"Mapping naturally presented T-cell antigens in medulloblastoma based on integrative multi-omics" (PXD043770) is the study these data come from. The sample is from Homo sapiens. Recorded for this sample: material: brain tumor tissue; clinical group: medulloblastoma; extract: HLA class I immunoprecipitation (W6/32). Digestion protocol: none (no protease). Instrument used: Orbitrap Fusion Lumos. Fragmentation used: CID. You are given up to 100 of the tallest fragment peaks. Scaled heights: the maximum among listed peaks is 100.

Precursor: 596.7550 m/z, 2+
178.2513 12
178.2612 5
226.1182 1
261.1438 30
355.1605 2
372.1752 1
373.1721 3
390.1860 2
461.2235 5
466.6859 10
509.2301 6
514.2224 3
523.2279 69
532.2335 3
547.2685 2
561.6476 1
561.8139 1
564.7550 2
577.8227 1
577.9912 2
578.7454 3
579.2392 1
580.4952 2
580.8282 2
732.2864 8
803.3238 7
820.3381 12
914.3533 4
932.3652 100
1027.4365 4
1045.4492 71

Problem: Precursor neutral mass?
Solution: 1191.495 Da, which is the difference m/z − 1.00728 multiplied by 2.

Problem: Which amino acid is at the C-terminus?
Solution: E, that is, glutamate.

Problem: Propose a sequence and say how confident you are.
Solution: [+42.0106]-SDKPDM[+15.9949]AEIE
Match confidence: 0.99

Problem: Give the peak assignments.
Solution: 261.1438: y(2) +IE | 390.1860: y(3) +E | 461.2235: y(4) +A | 820.3381: y(7) +PDM[+15.9949] | 532.2335: y(9) 2+ +DK | 373.1721: b(3) +[+42.0106]-SDK | 732.2864: b(6) +PDM[+15.9949] | 803.3238: b(7) +A | 932.3652: b(8) +E | 466.6859: b(8) 2+ | 1045.4492: b(9) +I | 523.2279: b(9) 2+ | 372.1752: y(3)-H2O | 355.1605: b(3)-H2O | 914.3533: b(8)-H2O | 1027.4365: b(9)-H2O | 514.2224: b(9)-H2O 2+ | 564.7550: p-CH4SO 2+

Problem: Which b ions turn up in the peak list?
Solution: b3, b6, b7, b8 and b9.

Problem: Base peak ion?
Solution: Identity of m/z 932.3652: b(8) - the first 8 residues (SDKPDMAE), charge 1+.